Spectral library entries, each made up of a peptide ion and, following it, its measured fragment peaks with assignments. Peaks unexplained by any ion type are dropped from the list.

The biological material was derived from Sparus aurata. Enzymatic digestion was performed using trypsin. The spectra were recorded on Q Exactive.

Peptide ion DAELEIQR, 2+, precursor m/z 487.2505
84.045	13	immonium E-H2O
86.097	100	immonium L/I
88.039	9	a1
101.071	7	immonium Q
102.055	28	immonium E
112.087	3	immonium R-NH3
158.092	3	y1-NH3
159.076	59	a2
173.091	5	int(AE-CO)
175.118	26	y1
187.070	48	b2
201.086	4	int(AE)
215.138	11	int(EL-CO)
225.122	5	int(EL-H2O)
242.148	3	int(IQ)
243.133	6	int(EL)
286.150	6	y2-NH3
288.118	2	a3
303.176	12	y2
316.112	17	b3
416.259	18	y3
527.292	3	y4-H2O
545.301	29	y4
658.385	27	y5
769.416	4	y6-H2O
787.426	11	y6
Confidence: high

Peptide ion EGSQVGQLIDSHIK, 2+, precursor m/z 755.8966
110.071	49	immonium H
129.102	29	y1-H2O
130.086	9	y1-NH3
147.112	18	y1
169.060	7	b2-H2O
186.086	5	int(GQ)
187.071	9	b2
198.086	14	int(SQ-H2O)
216.097	26	int(SQ)
225.097	6	int(SH)
255.107	17	int(GSQ-H2O)
256.091	11	b3-H2O
260.196	8	y2
273.118	25	int(GSQ)
299.170	5	int(GQL)
384.149	43	b4-H2O
397.254	10	y3
402.160	19	b4
453.206	7	int(IDSH)
473.233	7	a5
483.217	16	b5-H2O
484.285	26	y4
501.228	9	b5
599.312	26	y5
712.394	22	y6
825.478	29	y7
936.511	6	y8-NH3
953.538	9	y8
993.538	8	y9-NH3
1010.557	100	y9
1109.625	28	y10
Confidence: very high

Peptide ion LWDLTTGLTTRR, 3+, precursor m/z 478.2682
112.087	8	immonium R-NH3
158.091	7	y1-NH3
159.091	28	immonium W
175.118	42	y1
272.174	25	a2
300.169	9	b2
402.736	8	y7 2+
415.197	6	b3
453.259	20	y8 2+
509.802	61	y9 2+
558.308	6	y10-H2O 2+
567.314	100	y10 2+
660.353	51	y11 2+
686.390	9	y6-NH3
787.438	8	y7-NH3
888.485	8	y8-NH3
Confidence: very high

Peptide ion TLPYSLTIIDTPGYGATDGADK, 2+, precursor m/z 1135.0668
187.143	16	a2
197.127	13	b2-H2O
215.138	15	b2
233.127	38	int(PY-CO)
261.122	31	int(PY)
262.138	10	y2
330.144	31	int(PYS-H2O)
330.163	7	int(IDT)
348.154	45	int(PYS)
390.197	29	y4
461.238	14	int(LPYS)
505.220	10	y5
544.273	48	b5-H2O
562.287	15	b5
606.269	16	y6
647.373	8	a6
657.358	35	b6-H2O
675.369	16	b6
734.325	31	y8
758.404	16	b7-H2O
897.386	9	y9
954.414	12	y10
1051.465	100	y11
1152.509	49	y12
1249.526	8	y13-H2O
1250.518	13	y13-NH3
1267.540	56	y13
1362.607	8	y14-H2O
1363.620	9	y14-H2O 13C
1380.621	82	y14
1493.704	31	y15
1594.751	29	y16
1707.828	11	y17
1794.866	12	y18
Confidence: very high

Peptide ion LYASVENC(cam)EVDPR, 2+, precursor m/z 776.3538
136.075	26	immonium Y
175.118	13	y1
185.091	3	int(DP-CO)
187.107	3	int(SV)
213.086	4	int(DP)
240.133	4	int(ASV-H2O)
249.158	27	a2
258.143	3	int(ASV)
272.170	100	y2
277.154	18	b2
348.190	6	b3
387.197	3	y3
417.212	4	b4-H2O
597.301	5	y5-H2O
615.310	3	y5
889.383	8	y7
1018.419	11	y8
1117.494	4	y9
1204.523	7	y10
1275.557	8	y11
Confidence: high

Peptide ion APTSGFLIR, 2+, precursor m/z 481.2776
70.066	94	immonium P
74.060	9	immonium T
86.097	100	immonium L/I
112.087	3	immonium R-NH3
120.080	19	immonium F
141.102	24	a2
158.092	4	y1-NH3
169.096	17	b2
171.112	17	int(PT-CO)
175.118	19	y1
181.096	3	int(PT-H2O)
199.107	9	int(PT)
270.144	3	b3
288.202	4	y2
388.225	3	y7-H2O 2+
445.756	14	y8 2+
548.353	3	y4
605.376	8	y5
692.405	20	y6
793.452	20	y7
Confidence: very high